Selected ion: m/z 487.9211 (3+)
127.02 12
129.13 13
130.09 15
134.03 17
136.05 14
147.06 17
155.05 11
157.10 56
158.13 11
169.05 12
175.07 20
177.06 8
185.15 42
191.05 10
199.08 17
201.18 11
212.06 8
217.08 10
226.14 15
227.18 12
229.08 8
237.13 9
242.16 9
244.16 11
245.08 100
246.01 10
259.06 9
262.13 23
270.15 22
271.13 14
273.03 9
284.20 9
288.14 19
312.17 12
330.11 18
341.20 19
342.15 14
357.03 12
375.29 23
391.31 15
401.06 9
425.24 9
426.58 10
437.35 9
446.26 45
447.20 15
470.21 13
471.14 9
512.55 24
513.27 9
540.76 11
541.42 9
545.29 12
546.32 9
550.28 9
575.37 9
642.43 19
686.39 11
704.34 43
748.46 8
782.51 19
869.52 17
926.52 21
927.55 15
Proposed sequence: ALVGPGSAS(+79.97)PVASIR
Assignment confidence: 90%
Other candidates: ALVGPGS(+79.97)ASPVASIR - 5%
Modifications: phosphorylation on S9; Chemical formula: C60H105N18O22P; Theoretical neutral mass: 1460.7388 Da; Explained intensity: 34%; Species: Mus musculus; Order taken from the database: A1-L2, P5-S9
Peaks accounted for for the leading candidate:
157.10  a2 or y1-H2O
446.26  y4
185.15  b2
375.29  y3
270.15  y2-H2O
926.52  y10-H3PO4
175.07  y1
288.14  y2
642.43  y6
341.20  b4
869.52  y9-H3PO4
927.55  y10-H3PO4 M+1
447.20  y4 M+1
545.29  y5
284.20  b3

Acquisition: Material from Mus musculus was analysed. Spectrometer: Orbitrap Fusion Lumos. Low-resolution MS/MS; allow 0.5 m/z on fragment masses.